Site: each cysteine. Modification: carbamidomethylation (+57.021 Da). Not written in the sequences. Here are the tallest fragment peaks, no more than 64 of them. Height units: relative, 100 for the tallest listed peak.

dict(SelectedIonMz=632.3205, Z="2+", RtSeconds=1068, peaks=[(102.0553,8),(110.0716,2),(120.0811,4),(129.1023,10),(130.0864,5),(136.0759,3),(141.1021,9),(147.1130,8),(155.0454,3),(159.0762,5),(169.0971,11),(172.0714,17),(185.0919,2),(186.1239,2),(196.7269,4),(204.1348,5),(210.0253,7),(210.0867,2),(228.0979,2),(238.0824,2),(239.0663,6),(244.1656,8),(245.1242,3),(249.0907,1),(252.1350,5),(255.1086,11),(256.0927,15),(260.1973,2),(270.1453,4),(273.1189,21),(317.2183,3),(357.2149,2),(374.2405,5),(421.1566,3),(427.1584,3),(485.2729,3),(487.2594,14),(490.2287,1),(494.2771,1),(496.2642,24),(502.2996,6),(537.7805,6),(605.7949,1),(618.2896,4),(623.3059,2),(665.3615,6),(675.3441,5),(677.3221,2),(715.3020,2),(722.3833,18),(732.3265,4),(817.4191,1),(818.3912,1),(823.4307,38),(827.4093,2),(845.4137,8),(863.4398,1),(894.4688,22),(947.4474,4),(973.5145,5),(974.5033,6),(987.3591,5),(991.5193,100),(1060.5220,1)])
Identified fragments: 147.1130 = y1, 260.1973 = y2, 374.2405 = y3, 502.2996 = y4, 665.3615 = y5, 722.3833 = y6, 823.4307 = y7, 894.4688 = y8, 991.5193 = y9, 496.2642 = y9 2+, 172.0714 = b2, 273.1189 = b3, 129.1023 = y1-H2O, 130.0864 = y1-NH3, 357.2149 = y3-NH3, 485.2729 = y4-NH3, 973.5145 = y9-H2O, 974.5033 = y9-NH3, 487.2594 = y9-H2O 2+, 537.7805 = y10-H2O 2+, 155.0454 = b2-NH3, 255.1086 = b3-H2O, 256.0927 = b3-NH3, 245.1242 = a3, 141.1021 = PA-CO internal, 159.0762 = GT internal, 169.0971 = PA internal, 252.1350 = TPA-H2O internal, 270.1453 = TPA internal, 490.2287 = PATGY internal, 618.2896 = PATGYQ internal, 136.0759 = Imm-Y
Top hit: NGTPATGYQNLK
Confidence: high
PTMs: none
Elemental formula: C54H86N16O19
Monoisotopic mass: 1262.6255 Da
Precursor error: +0.7 ppm
Bond coverage: 10 of 11
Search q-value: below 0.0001
Protein: F-box domain-containing protein (SMACR_03155, A0A8S8ZZM6)
Taxon: Sordaria macrospora
Measured neutral mass: 1262.626 Da
Residues whose order the peaks leave open: N1-G2

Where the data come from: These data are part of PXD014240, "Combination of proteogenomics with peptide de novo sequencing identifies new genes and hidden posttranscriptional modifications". Biological source: Sordaria macrospora. Sample conditions: strain: R19027 (wild type); genotype: wild type; genome: PRJNA391581; material: mycelium; time: 7 days; medium: BMM liquid medium; method: trypsin digestion, pH 8. Protein digestion was performed with trypsin.